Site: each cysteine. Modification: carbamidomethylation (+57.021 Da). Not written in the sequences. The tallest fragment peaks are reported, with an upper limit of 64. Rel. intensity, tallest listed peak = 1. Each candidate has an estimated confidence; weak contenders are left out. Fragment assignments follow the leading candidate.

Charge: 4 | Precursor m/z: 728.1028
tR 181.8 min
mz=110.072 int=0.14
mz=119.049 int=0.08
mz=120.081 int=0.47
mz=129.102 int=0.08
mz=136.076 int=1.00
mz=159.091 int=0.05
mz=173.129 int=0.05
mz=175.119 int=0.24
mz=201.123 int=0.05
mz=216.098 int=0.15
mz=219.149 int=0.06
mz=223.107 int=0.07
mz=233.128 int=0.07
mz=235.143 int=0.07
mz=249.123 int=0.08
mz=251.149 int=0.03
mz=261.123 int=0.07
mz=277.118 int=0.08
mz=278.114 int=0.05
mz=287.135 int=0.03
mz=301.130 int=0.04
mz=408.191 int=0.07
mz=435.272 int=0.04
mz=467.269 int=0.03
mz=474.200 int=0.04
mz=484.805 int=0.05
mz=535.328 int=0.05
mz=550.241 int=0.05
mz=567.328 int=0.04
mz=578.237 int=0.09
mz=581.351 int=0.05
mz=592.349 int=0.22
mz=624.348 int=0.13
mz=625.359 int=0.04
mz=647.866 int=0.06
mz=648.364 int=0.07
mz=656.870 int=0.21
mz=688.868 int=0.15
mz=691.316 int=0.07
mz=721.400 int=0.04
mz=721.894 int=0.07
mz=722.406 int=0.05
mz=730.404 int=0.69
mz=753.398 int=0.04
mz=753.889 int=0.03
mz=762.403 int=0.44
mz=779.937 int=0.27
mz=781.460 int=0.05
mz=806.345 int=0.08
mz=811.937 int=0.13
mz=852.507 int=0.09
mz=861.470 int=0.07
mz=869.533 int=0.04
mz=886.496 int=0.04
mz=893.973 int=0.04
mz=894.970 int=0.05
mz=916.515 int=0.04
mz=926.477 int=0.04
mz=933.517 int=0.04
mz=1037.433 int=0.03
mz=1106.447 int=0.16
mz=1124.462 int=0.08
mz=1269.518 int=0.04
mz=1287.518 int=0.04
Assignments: Imm-Y 136.076 | y13-CH4SO^2 730.404 | Imm-F 120.081 | y13^2 762.403 | y14-CH4SO^2 779.937 | y1 175.119 | y11-CH4SO^2 592.349 | y12-CH4SO^2 656.870 | b10-H2O 1106.447 | int(NT) 216.098 | y12^2 688.868 | Imm-H 110.072 | y14^2 811.937 | y11^2 624.348 | b4 578.237 | b10 1124.462 | int(FE-CO) 249.123 | int(FE) 277.118 | b6 806.345 | b5 691.316 | b2 278.114 | int(TV-CO) 173.129 | a4 550.241 | y10-CH4SO^2 535.328 | int(TV) 201.123 | y8-CH4SO^2 435.272 | b11-H2O 1269.518 | int(YH) 301.130 | y10^2 567.328 | y13-H2O^2 753.398 | b11 1287.518 | y8-CH4SO 869.533 | b9 1037.433 | y13-NH3^2 753.889 | int(HL) 251.149 | y8^2 467.269
Best candidate: YNYHLDSSGSYVFENTVATVM[Oxidation]ALRR [almost certain]
Modified residues: oxidation on M21; Molecular formula: C128H193N35O41S; Theoretical neutral mass: 2908.3814 Da; Precursor mass error: +0.2 ppm; Explained intensity: 78%; Bonds covered: 13 of 24; Source protein: Alanine--tRNA ligase, cytoplasmic (AARS1, P49588); Location: 487-511; Order not shown by the fragments: Y1-N2, Y3-H4, S7-G9, T16-V17, A18-R24

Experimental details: Material from Homo sapiens was analysed. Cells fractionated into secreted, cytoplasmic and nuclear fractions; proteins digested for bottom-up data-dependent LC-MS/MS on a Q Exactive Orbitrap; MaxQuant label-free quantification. Enzyme used for proteolysis: trypsin. Fragmented by HCD.